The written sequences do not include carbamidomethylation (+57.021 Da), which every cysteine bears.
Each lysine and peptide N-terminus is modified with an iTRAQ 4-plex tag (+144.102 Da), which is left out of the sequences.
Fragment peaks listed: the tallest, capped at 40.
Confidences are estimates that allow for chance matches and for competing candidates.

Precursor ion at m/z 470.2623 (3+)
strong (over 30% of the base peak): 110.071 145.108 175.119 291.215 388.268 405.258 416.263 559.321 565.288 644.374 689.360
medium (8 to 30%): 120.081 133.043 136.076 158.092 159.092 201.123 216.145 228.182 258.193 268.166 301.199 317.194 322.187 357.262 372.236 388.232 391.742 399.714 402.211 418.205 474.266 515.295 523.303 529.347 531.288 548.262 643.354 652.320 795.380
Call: ATVLDLSCNK - 99%
Mods: only the fixed ones; Molecular formula: C54[13C]6H105N15[15N]2O19S; Calculated mass: 1407.7635 Da; Precursor error: +1.1 ppm; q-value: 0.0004; Taxon: Mus musculus; Precursor neutral mass: 1407.765 Da
Interpreted peaks:
imm. C(cam): 133.043
intact tag: 145.108
int. TV: 201.123
b(1): 216.145
y(1): 291.215
b(2): 317.194
y(2)-17: 388.232
a(3): 388.268
y(2): 405.258
b(3): 416.263
b(4): 529.347
y(3)-17: 548.262
y(3): 565.288
b(5): 644.374
y(4): 652.320

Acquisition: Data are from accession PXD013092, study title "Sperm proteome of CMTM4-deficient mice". The sample under study is from Mus musculus. The sample: material: sperm; itraq mix: Cmtm4 knockout and wild type. For digestion, trypsin was used. Instrument = Q Exactive.